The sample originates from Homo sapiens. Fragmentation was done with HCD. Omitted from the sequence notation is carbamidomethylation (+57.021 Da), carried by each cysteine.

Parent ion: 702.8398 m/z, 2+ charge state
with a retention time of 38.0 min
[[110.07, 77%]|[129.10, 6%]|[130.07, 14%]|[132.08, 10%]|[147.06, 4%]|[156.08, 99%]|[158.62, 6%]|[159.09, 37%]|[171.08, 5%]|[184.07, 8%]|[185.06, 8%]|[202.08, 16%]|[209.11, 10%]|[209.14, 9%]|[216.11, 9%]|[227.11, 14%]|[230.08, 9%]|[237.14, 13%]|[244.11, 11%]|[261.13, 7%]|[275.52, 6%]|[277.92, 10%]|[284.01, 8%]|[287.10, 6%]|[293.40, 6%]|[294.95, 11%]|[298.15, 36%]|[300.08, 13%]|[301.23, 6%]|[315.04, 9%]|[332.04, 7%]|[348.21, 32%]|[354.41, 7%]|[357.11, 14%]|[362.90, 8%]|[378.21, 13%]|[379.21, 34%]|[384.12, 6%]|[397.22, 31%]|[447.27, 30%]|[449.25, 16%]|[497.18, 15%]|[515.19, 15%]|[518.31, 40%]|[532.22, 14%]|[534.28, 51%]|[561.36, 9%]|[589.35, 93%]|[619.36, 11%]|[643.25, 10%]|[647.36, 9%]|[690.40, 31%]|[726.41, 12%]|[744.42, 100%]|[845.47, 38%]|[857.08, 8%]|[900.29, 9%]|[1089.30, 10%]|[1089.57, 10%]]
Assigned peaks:
imm H	110.07
y(1)	156.08
imm W	159.09
b(2)-18	184.07
b(2)-17	185.06
b(2)	202.08
y(2)-18	209.11
int. HV-28	209.14
int. GW-28	216.11
y(2)	227.11
int. ND	230.08
int. HV	237.14
int. GW	244.11
int. NDG	287.10
y(3)	298.15
b(3)-17	300.08
int. PLH	348.21
b(4)-17	357.11
y(4)-18	379.21
y(4)	397.22
int. PLHV	447.27
int. TPLH	449.25
int. PLHVA	518.31
y(5)	534.28
int. PLHVAA	589.35
b(6)-18	643.25
y(6)	647.36
y(7)	744.42
y(8)	845.47
Proposed peptide: SNDGWTPLHVAAH, probability 0.99
Formula: C62H89N19O19
Calculated monoisotopic mass: 1403.6582 Da
Explained intensity: 75%
Backbone bonds with an ion: 9 of 12
Taxon: Homo sapiens